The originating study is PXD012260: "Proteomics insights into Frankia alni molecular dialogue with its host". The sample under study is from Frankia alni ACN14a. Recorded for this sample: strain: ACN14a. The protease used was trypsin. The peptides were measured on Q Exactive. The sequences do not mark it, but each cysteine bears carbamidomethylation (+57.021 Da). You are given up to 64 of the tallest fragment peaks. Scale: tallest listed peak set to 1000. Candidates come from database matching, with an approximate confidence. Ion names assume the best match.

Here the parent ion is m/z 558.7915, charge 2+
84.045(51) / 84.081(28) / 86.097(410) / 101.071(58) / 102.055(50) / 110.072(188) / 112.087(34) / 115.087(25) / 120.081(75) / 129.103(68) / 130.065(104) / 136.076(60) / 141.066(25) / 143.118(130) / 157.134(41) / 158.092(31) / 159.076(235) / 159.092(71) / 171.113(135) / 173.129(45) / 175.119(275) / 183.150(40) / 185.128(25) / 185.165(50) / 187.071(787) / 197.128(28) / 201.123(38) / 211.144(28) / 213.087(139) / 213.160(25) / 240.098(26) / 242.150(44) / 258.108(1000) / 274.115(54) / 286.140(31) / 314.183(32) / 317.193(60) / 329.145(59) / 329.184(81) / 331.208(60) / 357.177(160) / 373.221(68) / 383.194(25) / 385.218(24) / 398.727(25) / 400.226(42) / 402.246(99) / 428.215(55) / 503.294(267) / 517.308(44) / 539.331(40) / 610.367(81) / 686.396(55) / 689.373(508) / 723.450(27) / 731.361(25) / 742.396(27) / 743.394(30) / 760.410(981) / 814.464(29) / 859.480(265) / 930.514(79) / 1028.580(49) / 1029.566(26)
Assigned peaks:
- 175.119: y1
- 331.208: y3
- 402.246: y4
- 503.294: y5
- 689.373: y6
- 760.410: y7
- 859.480: y8
- 930.514: y9
- 187.071: b2
- 258.108: b3
- 357.177: b4
- 428.215: b5
- 158.092: y1-NH3
- 314.183: y3-NH3
- 385.218: y4-NH3
- 742.396: y7-H2O
- 240.098: b3-H2O
- 159.076: a2
- 329.184: a4
- 143.118: int AV-CO
- 171.113: int AV
- 242.150: int AAV
- 112.087: imm. R-NH3
- 159.092: imm. W
Proposed peptide: DAAVAWTAGVR [firm]
PTMs: none | Molecular formula: C49H77N15O15 | Monoisotopic mass: 1115.5724 Da | Mass error: -3.5 ppm | Cleavages seen: 8 of 10 | Protein match: AIM24 family protein (FRAAL4342, Q0RHP1) | Protein's organism: Frankia alni | Measured neutral mass: 1115.568 Da